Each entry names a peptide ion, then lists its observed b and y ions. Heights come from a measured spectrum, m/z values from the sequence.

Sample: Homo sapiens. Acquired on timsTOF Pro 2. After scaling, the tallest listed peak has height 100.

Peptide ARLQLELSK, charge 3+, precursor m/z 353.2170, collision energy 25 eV
228.1455[58] b2
234.1448[58] y2
235.1477[39] b4++
341.2296[60] b3
347.2289[71] y3
469.2881[81] b4
476.2715[100] y4
582.3722[15] b5
589.3555[60] y5
711.4148[65] b6

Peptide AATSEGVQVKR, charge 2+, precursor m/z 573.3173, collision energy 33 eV
303.2139[6] y2
402.2823[55] y3
460.2038[7] b5
517.2253[6] b6
530.3409[64] y4
616.2937[15] b7
629.4093[69] y5
686.4308[100] y6
815.4734[31] y7
902.5054[49] y8
1003.5531[28] y9
1074.5902[24] y10

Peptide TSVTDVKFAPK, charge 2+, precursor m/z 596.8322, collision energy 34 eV
244.1656[87] y2
389.2031[85] b4
462.2711[100] y4
590.3661[37] y5
689.4344[16] y6
804.4614[15] y7
878.4618[33] b8
905.5091[39] y8

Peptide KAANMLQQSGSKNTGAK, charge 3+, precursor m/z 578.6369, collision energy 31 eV
309.6821[77] y6++
315.1756[68] b6++
376.2191[42] y4
381.7089[18] y8++
385.2194[30] b4
425.2249[39] y9++
443.2342[40] b8++
489.2542[42] y10++
490.2620[56] y5
515.2609[41] b10++
516.2599[88] b5
553.2834[41] y11++
558.7770[26] b11++
609.8255[18] y12++
618.3569[28] y6
629.3439[56] b6
675.3457[36] y13++
705.3890[50] y7
732.3672[38] y14++
757.4025[36] b7
758.8805[34] b15++
762.4105[54] y8
767.8857[18] y15++
794.3990[8] b16++
803.4043[42] y16++
849.4424[100] y9
885.4611[18] b8
977.5010[18] y10
1105.5596[54] y11
1116.5466[18] b11
1218.6437[54] y12

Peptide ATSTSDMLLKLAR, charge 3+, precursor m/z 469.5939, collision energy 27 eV
357.2552[35] y6++
359.2401[100] y3
422.7755[42] y7++
480.2890[42] y8++
487.3351[18] y4
523.8050[49] y9++
574.3288[81] y10++
600.4191[73] y5
617.8448[65] y11++
713.5032[62] y6
844.5437[49] y7
959.5707[32] y8
1046.6027[58] y9

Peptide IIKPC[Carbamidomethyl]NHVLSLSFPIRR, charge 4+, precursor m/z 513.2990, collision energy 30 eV
444.3041[60] y3
488.2903[26] y8++
541.3569[54] y4
544.8324[100] y9++
594.3666[62] y10++
662.8961[64] y11++
688.4253[58] y5
719.9175[52] y12++
799.9329[16] y13++
848.4592[93] y14++
975.5734[27] y8
1088.6575[12] y9

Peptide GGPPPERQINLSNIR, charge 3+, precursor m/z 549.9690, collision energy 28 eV
212.1030[54] b3
466.7511[32] b9++
489.2780[31] y4
557.3280[18] y9++
602.3621[16] y5
670.3757[74] y11++
691.3522[35] b7
716.4050[41] y6
718.9020[100] y12++
767.4285[17] y13++
829.4890[18] y7